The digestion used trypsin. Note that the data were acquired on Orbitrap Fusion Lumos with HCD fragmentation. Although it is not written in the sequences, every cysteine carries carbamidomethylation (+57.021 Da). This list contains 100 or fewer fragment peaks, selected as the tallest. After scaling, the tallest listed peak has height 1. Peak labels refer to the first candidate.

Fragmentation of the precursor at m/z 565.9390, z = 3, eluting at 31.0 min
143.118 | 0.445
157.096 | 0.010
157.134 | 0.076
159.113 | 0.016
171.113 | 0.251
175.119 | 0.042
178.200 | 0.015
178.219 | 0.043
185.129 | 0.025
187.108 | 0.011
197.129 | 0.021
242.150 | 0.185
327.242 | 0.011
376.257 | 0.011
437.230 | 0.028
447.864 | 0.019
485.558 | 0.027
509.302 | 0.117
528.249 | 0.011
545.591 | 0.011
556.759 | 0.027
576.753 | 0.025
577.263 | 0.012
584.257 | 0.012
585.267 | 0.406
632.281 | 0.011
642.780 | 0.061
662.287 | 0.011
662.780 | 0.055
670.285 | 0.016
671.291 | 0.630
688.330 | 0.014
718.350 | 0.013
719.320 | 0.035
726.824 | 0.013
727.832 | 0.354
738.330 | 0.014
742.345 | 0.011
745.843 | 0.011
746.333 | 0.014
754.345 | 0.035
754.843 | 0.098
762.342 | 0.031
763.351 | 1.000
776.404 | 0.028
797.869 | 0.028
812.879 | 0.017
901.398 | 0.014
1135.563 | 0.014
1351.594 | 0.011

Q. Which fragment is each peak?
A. 175.12 [y1 +R]; 528.25 [y7^2]; 556.76 [y8^2 +G]; 585.27 [y9^2 +G]; 642.78 [y10^2 +D]; 671.29 [y11^2 +G]; 727.83 [y12^2 +L]; 485.56 [y12^3]; 763.35 [y13^2 +A]; 812.88 [y14^2 +V]; 171.11 [b2 +AV]; 242.15 [b3 +A]; 738.33 [y5-NH3]; 901.40 [y6-NH3]; 576.75 [y9-NH3^2]; 662.29 [y11-H2O^2]; 662.78 [y11-NH3^2]; 719.32 [y12-NH3^2]; 754.35 [y13-H2O^2]; 754.84 [y13-NH3^2]; 143.12 [a2]; 157.13 [internal AL-CO]; 185.13 [internal AL]

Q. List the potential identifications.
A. AVALGDGGHYTCRYR (0.99)